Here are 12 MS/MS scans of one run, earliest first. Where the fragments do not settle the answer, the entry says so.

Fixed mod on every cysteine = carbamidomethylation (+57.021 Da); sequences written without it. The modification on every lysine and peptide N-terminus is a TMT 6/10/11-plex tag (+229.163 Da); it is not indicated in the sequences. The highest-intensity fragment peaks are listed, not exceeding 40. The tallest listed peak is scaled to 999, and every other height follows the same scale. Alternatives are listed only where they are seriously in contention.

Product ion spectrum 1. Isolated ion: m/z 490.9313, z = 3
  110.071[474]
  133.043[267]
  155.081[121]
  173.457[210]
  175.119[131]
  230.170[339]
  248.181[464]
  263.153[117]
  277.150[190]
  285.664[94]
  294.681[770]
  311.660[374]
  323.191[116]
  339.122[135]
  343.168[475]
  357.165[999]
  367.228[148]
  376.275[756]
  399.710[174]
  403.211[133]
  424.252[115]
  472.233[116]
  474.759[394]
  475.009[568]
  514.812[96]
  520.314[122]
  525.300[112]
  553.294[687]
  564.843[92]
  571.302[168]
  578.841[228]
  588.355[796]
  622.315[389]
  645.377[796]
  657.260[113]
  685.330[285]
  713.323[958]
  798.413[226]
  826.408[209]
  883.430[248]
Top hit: HGECIGPN[Deamidated]K - 98%
Explained intensity: 65%
Backbone bonds with an ion: 7 of 8
Peak assignments: {"110.071": "imm. H", "133.043": "imm. C(cam)", "155.081": "int. GP", "230.170": "whole tag", "277.150": "b3(2+)", "294.681": "y3(2+)", "323.191": "y4(2+)", "357.165": "b4(2+)", "367.228": "b1", "376.275": "y1", "424.252": "b2", "525.300": "a3", "553.294": "b3", "588.355": "y3", "645.377": "y4", "685.330": "a4", "713.323": "b4", "798.413": "a5", "826.408": "b5", "883.430": "b6"}

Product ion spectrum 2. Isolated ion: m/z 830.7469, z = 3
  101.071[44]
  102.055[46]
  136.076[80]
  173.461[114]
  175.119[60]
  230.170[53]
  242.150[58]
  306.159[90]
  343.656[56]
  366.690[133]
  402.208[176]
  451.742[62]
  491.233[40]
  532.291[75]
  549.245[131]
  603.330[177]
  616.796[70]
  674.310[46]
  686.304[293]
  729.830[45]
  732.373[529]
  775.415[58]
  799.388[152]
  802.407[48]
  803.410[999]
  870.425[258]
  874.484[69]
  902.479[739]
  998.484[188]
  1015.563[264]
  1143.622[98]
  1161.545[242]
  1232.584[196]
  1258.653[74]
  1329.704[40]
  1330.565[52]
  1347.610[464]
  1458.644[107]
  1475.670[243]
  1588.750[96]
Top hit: GTGSAEAVLQN[Deamidated]AYQAIHNEMR - 99%
Explained intensity: 91%
Backbone bonds with an ion: 16 of 20
Peak assignments: {"101.071": "imm. Q", "102.055": "imm. E", "136.076": "imm. Y", "175.119": "y1", "230.170": "whole tag", "242.150": "int. LQ", "306.159": "y2", "343.656": "y5(2+)", "491.233": "y8-NH3(2+)", "532.291": "b4", "549.245": "y4", "603.330": "b5", "616.796": "y10(2+)", "674.310": "y11(2+)", "686.304": "y5", "729.830": "y12-NH3(2+)", "732.373": "b6", "775.415": "a7", "799.388": "y6", "803.410": "b7", "870.425": "y7", "874.484": "a8", "902.479": "b8", "998.484": "y8", "1015.563": "b9", "1143.622": "b10", "1161.545": "y9", "1232.584": "y10", "1258.653": "b11", "1347.610": "y11", "1458.644": "y12-NH3", "1475.670": "y12", "1588.750": "y13"}

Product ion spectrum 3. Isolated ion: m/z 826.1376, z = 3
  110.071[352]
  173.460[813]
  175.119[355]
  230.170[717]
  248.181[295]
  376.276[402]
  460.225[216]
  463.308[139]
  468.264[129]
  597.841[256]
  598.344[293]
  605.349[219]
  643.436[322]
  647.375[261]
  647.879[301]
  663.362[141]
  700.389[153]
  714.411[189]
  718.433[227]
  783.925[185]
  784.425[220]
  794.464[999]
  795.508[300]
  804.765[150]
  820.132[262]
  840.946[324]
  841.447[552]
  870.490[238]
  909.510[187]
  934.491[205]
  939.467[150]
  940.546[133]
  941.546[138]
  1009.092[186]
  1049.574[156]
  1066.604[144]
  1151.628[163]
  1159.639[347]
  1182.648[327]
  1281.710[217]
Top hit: DDYKTLVGSENPPLTVIR with an M+1 precursor - 80%
Peak assignments: {"175.119": "y1", "230.170": "whole tag", "460.225": "b2", "597.841": "b6(2+)", "598.344": "b6(2+) isotope", "647.375": "b7(2+)", "647.879": "b7(2+) isotope", "783.925": "b10(2+)", "784.425": "b10(2+) isotope", "795.508": "y7", "820.132": "precursor-NH3(3+)", "840.946": "b11(2+)", "841.447": "b11(2+) isotope", "1182.648": "y11", "1281.710": "y12"}

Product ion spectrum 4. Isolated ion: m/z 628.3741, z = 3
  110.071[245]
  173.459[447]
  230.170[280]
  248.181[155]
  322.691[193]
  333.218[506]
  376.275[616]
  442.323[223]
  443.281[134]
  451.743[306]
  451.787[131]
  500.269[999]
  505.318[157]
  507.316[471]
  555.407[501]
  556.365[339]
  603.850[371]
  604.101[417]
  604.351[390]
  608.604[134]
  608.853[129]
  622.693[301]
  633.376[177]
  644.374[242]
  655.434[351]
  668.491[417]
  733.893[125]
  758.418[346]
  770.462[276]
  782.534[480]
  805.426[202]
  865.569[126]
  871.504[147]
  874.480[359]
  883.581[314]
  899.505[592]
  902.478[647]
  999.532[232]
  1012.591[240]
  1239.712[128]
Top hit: LVLINTPPGDQEK with an M+1 precursor - 99%
Explained intensity: 44%
Backbone bonds with an ion: 10 of 12
Peak assignments: {"230.170": "whole tag", "376.275": "y1", "442.323": "b2", "451.743": "y6(2+)", "500.269": "y7(2+)", "505.318": "y2", "555.407": "b3", "633.376": "y3", "668.491": "b4", "782.534": "b5", "805.426": "y5", "865.569": "b6-H2O", "883.581": "b6", "902.478": "y6", "999.532": "y7"}

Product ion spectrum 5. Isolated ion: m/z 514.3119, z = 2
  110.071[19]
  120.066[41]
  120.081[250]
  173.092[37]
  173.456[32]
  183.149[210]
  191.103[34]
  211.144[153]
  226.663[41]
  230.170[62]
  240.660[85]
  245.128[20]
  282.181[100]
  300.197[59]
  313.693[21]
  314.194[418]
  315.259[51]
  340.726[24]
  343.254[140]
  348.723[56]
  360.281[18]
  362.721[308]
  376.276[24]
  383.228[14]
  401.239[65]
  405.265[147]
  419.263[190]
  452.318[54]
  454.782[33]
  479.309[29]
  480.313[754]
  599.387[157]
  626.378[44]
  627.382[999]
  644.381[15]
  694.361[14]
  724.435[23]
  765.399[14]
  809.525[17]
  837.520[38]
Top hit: IHFPLAT - 99%
Explained intensity: 78%
Backbone bonds with an ion: 6 of 6
Peak assignments: {"110.071": "imm. H", "120.066": "y1", "120.081": "imm. F", "173.092": "y2-H2O", "183.149": "int. PL-CO", "191.103": "y2", "211.144": "int. PL", "230.170": "whole tag", "245.128": "int. FP", "282.181": "int. PLA", "315.259": "a1", "343.254": "b1", "362.721": "b4(2+)", "383.228": "y4-H2O", "401.239": "y4", "419.263": "b5(2+)", "452.318": "a2", "454.782": "b6(2+)", "480.313": "b2", "599.387": "a3", "627.382": "b3", "724.435": "b4", "809.525": "a5", "837.520": "b5"}

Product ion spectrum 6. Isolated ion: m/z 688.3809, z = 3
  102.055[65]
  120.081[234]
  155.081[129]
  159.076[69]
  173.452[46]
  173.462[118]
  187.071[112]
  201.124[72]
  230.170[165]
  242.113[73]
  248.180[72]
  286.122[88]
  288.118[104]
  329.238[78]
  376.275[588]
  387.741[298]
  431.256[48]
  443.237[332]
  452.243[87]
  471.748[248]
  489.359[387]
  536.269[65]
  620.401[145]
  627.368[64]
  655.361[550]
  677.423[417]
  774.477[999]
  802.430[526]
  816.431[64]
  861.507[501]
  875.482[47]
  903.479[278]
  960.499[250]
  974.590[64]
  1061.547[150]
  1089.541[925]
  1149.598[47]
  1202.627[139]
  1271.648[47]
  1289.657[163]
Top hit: VTN[Ammonia-loss]GAFTGEISPGMIK - 70%
Peak assignments: {"102.055": "imm. E", "120.081": "imm. F", "155.081": "int. PG", "159.076": "int. TG", "187.071": "int. GE", "201.124": "int. IS", "230.170": "whole tag", "242.113": "int. SPG", "286.122": "int. PGM", "288.118": "int. TGE", "329.238": "b1", "376.275": "y1", "387.741": "y5(2+)", "431.256": "y6(2+)", "489.359": "y2", "620.401": "y3", "627.368": "a5", "655.361": "b5", "677.423": "y4", "774.477": "y5", "802.430": "b6", "861.507": "y6", "875.482": "a7", "903.479": "b7", "960.499": "b8", "974.590": "y7", "1061.547": "a9", "1089.541": "b9", "1202.627": "b10", "1271.648": "b11-H2O", "1289.657": "b11"}

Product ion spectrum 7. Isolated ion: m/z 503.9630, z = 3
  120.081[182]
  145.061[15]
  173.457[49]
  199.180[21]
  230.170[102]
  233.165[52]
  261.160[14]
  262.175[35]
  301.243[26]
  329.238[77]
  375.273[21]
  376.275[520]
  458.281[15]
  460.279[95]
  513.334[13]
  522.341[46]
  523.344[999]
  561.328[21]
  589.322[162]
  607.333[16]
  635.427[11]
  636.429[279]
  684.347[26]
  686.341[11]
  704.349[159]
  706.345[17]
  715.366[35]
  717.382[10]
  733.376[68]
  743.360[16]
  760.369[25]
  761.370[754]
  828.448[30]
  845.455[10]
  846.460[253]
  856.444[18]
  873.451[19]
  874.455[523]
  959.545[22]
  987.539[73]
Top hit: VMEN[Deamidated]GLLFK - 99%
Explained intensity: 92%
Backbone bonds with an ion: 8 of 8
Peak assignments: {"120.081": "imm. F", "230.170": "whole tag", "233.165": "int. LF-CO", "261.160": "int. LF", "262.175": "y2(2+)", "301.243": "a1", "329.238": "b1", "376.275": "y1", "460.279": "b2", "523.344": "y2", "561.328": "a3", "589.322": "b3", "636.429": "y3", "686.341": "b4-H2O", "704.349": "b4", "733.376": "a5", "743.360": "b5-H2O", "761.370": "b5", "846.460": "a6", "856.444": "b6-H2O", "874.455": "b6", "959.545": "a7", "987.539": "b7"}

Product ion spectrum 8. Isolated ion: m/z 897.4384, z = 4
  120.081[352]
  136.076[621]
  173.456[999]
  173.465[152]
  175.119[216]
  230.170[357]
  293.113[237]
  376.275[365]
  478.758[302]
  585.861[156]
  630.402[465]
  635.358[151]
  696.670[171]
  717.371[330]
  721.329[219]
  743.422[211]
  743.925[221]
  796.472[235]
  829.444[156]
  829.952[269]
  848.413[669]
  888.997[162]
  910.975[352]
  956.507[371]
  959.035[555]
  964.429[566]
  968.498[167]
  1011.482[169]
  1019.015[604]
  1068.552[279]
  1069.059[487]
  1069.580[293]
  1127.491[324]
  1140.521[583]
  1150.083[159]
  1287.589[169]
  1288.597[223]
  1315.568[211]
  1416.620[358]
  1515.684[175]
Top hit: GSNQTMYEFYVTDYGDWEHWNKK with an M+1 precursor - 99%
Explained intensity: 55%
Backbone bonds with an ion: 13 of 22
Peak assignments: {"120.081": "imm. F", "136.076": "imm. Y", "230.170": "whole tag", "293.113": "int. YE", "376.275": "y1", "585.861": "y5(2+)", "717.371": "b5", "743.422": "y7(2+)", "743.925": "y7(2+) isotope", "829.444": "y9(2+)", "829.952": "y9(2+) isotope", "848.413": "b6", "910.975": "y10(2+)", "968.498": "y11(2+)", "1011.482": "b7", "1019.015": "y12(2+)", "1068.552": "y13(2+)", "1069.059": "y13(2+) isotope", "1140.521": "b8", "1150.083": "y14(2+)", "1287.589": "b9", "1288.597": "b9 isotope"}

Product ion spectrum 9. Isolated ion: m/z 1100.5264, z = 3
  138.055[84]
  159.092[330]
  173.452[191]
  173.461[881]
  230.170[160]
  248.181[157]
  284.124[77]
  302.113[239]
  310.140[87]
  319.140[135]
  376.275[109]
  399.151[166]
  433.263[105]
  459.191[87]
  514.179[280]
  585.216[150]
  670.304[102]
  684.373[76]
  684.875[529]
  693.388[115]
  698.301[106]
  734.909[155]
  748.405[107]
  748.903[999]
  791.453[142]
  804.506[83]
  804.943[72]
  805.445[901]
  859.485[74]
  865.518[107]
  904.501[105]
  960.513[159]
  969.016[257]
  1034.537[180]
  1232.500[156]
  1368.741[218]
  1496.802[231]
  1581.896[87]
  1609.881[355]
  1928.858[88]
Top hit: YKDSTSLDQLPTEMPGEDDALSEWN - 90%
Explained intensity: 68%
Backbone bonds with an ion: 8 of 24
Peak assignments: {"159.092": "imm. W", "230.170": "whole tag", "284.124": "int. PGE", "302.113": "y2-NH3", "319.140": "y2", "399.151": "int. PGED", "433.263": "b3(2+)", "459.191": "int. PTEM", "514.179": "int. PGEDD", "585.216": "int. PGEDDA", "684.875": "b8(2+)", "748.903": "b9(2+)", "805.445": "b10(2+)", "865.518": "b3", "904.501": "b12(2+)", "969.016": "b13(2+)", "1034.537": "b14(2+)", "1232.500": "y11", "1368.741": "b8", "1496.802": "b9", "1581.896": "a10", "1609.881": "b10"}

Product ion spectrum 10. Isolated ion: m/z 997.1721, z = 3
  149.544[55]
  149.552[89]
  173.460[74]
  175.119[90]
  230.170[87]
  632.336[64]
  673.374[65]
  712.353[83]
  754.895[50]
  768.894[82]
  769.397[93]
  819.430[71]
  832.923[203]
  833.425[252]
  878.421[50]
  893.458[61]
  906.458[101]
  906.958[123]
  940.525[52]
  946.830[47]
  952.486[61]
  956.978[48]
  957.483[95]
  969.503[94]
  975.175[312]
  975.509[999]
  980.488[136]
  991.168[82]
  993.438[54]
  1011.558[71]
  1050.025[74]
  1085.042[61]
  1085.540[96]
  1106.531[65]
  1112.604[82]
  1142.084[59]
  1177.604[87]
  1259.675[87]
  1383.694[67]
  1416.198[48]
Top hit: EGMTKEECLQFTAN[Deamidated]ALALAM[Oxidation]ER with an M+1 precursor - 70%; else EGMTKEECLQFTANALALAM[Oxidation]ER with an M+2 precursor - 20%
Peak assignments for the first candidate: {"175.119": "y1", "230.170": "whole tag", "632.336": "b7(2+)", "712.353": "b8(2+)", "768.894": "b9(2+)", "769.397": "b9(2+) isotope", "819.430": "y7", "832.923": "b10(2+)", "833.425": "b10(2+) isotope", "906.458": "b11(2+)", "906.958": "b11(2+) isotope", "956.978": "b12(2+)", "957.483": "b12(2+) isotope", "975.509": "precursor-CH4SO(3+)", "991.168": "precursor-NH3(3+)", "1050.025": "b14(2+)", "1085.540": "b15(2+)", "1142.084": "b16(2+)", "1177.604": "y11"}

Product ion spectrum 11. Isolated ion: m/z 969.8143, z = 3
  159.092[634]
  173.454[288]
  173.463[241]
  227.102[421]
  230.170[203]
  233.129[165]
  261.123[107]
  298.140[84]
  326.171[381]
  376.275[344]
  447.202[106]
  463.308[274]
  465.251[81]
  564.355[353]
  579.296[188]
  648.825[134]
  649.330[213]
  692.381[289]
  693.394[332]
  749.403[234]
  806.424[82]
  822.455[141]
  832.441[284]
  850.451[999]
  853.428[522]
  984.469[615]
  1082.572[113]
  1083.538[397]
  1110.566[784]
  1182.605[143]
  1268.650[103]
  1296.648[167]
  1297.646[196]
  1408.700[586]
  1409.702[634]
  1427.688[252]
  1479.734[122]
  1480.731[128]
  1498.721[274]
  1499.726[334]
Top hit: DSFIGTPYWMAPEVVMCETSK with an M+1 precursor - 99%
Explained intensity: 91%
Backbone bonds with an ion: 16 of 20
Peak assignments: {"159.092": "imm. W", "227.102": "int. PE", "230.170": "whole tag", "233.129": "int. PY-CO", "261.123": "int. PY", "298.140": "int. APE", "326.171": "int. PEV", "376.275": "y1", "447.202": "int. PYW", "463.308": "y2", "564.355": "y3", "579.296": "b3", "692.381": "b4", "693.394": "y4", "749.403": "b5", "822.455": "a6", "832.441": "b6-H2O", "850.451": "b6", "853.428": "y5", "984.469": "y6", "1082.572": "a8", "1083.538": "y7", "1110.566": "b8", "1182.605": "y8", "1268.650": "a9", "1296.648": "b9", "1297.646": "b9 isotope", "1408.700": "y10", "1409.702": "y10 isotope", "1427.688": "b10", "1479.734": "y11", "1480.731": "y11 isotope", "1498.721": "b11", "1499.726": "b11 isotope"}

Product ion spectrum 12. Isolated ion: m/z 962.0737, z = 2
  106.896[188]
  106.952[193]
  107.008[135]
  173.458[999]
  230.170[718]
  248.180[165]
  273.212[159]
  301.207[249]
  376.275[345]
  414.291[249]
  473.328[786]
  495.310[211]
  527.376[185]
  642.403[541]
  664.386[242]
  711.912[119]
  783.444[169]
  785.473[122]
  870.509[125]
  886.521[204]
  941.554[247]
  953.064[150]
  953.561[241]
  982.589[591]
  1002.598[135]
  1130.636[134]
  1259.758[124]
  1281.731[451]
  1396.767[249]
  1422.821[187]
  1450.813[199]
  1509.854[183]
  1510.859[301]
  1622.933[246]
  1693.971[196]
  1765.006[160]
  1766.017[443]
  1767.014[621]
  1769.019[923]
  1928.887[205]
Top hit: not identified

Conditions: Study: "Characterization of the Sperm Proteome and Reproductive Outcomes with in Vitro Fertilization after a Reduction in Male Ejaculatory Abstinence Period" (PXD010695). Origin (species): Homo sapiens. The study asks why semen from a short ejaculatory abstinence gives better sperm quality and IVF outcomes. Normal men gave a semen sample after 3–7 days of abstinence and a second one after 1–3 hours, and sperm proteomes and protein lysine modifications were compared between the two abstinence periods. Sample conditions: material: sperm from semen; clinical group: normal. The peptides result from digestion with trypsin. Spectra were recorded on Orbitrap Fusion using HCD fragmentation.